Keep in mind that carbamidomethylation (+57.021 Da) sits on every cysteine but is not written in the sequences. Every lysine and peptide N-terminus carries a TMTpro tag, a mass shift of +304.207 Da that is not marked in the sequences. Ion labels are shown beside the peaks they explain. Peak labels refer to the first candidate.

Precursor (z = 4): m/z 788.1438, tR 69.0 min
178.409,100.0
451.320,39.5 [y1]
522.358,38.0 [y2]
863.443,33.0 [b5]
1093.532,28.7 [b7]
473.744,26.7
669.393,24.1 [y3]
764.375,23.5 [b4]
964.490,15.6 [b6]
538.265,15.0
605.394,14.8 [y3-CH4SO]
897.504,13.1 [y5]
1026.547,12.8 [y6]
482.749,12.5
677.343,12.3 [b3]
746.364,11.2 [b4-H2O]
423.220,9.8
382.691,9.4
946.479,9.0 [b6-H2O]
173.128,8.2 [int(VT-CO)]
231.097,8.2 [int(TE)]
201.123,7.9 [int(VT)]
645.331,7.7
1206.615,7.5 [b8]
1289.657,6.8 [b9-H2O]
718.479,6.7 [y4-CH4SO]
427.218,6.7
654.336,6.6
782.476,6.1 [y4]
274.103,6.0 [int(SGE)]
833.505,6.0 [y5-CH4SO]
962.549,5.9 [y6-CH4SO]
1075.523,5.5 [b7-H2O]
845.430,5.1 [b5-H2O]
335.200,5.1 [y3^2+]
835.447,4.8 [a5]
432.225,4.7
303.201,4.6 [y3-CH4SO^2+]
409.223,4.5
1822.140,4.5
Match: QEDSVTELTVEDSGESLEDLM[+15.9949]AK [99%]
Elemental formula: C119[13C]14H219N27[15N]4O53S
Theoretical neutral mass: 3148.5466 Da
Precursor mass error: -0.2 ppm
Bond coverage: 12 of 22
Taxon: Homo sapiens
Observed mass: 3148.546 Da
Residues whose order the peaks leave open: Q1-D3, T9-L17

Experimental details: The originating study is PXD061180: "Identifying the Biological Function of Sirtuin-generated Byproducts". Sample: Homo sapiens. Sample conditions: strain: HCT116; material: cell lysate; extract: soluble fraction after 48-58 °C heat gradient; multiplexed treatments: water control, O-acetyl-ADP-ribose, ADP-ribose, nicotinamide, NAD, AMP (1 mM each). Enzymatic digestion was performed using trypsin. Note that the data were acquired on Orbitrap Fusion Lumos with HCD fragmentation.